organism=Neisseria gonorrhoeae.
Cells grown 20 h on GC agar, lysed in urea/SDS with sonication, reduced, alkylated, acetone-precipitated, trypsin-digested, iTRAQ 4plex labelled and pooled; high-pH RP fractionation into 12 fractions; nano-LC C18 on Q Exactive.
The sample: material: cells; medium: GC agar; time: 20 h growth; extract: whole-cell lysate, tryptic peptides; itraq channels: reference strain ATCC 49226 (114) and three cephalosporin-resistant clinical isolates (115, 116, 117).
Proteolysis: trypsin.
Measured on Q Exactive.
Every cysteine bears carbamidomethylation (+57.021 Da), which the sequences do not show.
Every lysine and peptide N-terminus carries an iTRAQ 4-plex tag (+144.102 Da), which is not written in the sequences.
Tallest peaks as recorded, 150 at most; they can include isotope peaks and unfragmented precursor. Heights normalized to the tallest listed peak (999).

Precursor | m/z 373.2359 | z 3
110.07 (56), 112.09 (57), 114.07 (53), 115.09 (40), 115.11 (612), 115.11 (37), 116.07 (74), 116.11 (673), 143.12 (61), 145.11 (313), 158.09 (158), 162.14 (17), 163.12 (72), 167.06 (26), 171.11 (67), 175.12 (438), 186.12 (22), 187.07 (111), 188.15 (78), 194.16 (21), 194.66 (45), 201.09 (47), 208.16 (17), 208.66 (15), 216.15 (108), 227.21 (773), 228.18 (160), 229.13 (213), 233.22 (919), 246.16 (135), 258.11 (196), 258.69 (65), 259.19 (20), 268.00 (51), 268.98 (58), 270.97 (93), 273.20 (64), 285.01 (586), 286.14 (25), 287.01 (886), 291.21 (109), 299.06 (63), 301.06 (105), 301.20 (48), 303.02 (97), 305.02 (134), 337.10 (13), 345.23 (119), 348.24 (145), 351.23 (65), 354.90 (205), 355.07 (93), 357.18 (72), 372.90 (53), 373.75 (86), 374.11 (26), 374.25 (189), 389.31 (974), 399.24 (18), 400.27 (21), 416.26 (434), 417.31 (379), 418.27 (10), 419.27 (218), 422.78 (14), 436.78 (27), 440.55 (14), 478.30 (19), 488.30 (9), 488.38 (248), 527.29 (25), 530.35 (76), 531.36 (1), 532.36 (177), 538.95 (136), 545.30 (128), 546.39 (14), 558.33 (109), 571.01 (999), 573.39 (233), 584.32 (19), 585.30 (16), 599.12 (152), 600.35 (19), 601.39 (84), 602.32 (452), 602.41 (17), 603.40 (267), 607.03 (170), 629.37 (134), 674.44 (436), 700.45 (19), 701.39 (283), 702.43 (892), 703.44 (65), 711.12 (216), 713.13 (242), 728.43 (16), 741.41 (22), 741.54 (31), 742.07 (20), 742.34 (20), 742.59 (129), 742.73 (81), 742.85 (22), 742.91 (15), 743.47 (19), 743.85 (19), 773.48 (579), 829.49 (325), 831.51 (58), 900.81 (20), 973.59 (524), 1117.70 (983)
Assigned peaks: immonium R-NH3 112.09; tag reporter 115.11; tag reporter 115.11; tag reporter 116.11; whole tag 145.11; y(1)-NH3 158.09; y(1) 175.12; y(2)-NH3 229.13; y(2) 246.16; internal GEA 258.11; b(2)++ 258.69; internal VGE 286.14; y(3) 345.23; internal VGEA 357.18; a(1) 389.31; y(4)-NH3 399.24; y(4) 416.26; b(1) 417.31; b(6)++ 436.78; a(2) 488.38; y(5)-H2O 527.29; y(5) 545.30; b(3) 573.39; y(6)-H2O 584.32; y(6)-NH3 585.30; y(6) 602.32; a(4) 674.44; y(7) 701.39; b(4) 702.43; b(5) 773.48; parent 1117.70
Peptide call: KVGEAVAR, 99%
PTMs: only the fixed ones; Elemental formula: C43[13C]6H88N14[15N]2O13; Monoisotopic mass: 1116.6859 Da; Explained intensity: 47%; Bonds covered: 7 of 7; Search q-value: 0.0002; Observed mass: 1116.686 Da; Order taken from the database: none